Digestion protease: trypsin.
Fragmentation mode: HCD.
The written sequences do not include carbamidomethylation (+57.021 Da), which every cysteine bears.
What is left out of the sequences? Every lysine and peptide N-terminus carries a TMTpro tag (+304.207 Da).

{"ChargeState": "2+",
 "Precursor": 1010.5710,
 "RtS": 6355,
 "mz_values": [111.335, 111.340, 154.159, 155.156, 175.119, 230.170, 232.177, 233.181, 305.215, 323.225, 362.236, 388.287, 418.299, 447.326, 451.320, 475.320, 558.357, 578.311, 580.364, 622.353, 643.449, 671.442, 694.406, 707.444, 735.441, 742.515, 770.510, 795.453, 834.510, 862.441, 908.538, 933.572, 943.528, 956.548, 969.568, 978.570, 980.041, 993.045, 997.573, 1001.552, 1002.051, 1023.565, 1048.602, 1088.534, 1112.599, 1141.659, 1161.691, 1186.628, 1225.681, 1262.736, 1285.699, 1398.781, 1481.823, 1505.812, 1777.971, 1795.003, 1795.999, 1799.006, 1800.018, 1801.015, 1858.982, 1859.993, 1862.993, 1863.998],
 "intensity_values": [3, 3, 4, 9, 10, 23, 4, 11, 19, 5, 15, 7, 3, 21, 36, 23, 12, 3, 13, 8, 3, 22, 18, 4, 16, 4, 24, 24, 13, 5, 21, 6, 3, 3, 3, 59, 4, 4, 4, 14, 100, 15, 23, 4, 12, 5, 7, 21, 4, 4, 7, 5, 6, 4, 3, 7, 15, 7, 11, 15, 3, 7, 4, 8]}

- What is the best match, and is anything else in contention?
  GIM[Oxidation]LVYDITNEK, probability 99%

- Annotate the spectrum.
  305.215 cleaved tag, 362.236 b1, 447.326 a2, 451.320 y1, 475.320 b2, 558.357 b3-CH4SO, 580.364 y2, 622.353 b3, 671.442 b4-CH4SO, 694.406 y3, 707.444 a4, 735.441 b4, 770.510 b5-CH4SO, 795.453 y4, 834.510 b5, 908.538 y5, 933.572 b6-CH4SO, 978.570 parent-CH4SO++, 997.573 b6, 1002.051 parent-NH3++, 1023.565 y6, 1048.602 b7-CH4SO, 1112.599 b7, 1161.691 b8-CH4SO, 1186.628 y7, 1225.681 b8, 1262.736 b9-CH4SO, 1285.699 y8, 1398.781 y9, 1481.823 y10-CH4SO, 1505.812 b11-CH4SO

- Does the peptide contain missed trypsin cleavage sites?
  None.

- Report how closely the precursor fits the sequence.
  The theoretical value, m/z 1010.5677, yields a relative error of +3.3 ppm.

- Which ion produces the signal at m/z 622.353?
  Assignment for m/z 622.353: b3, i.e. the first 3 residues (GIM), charge 1+.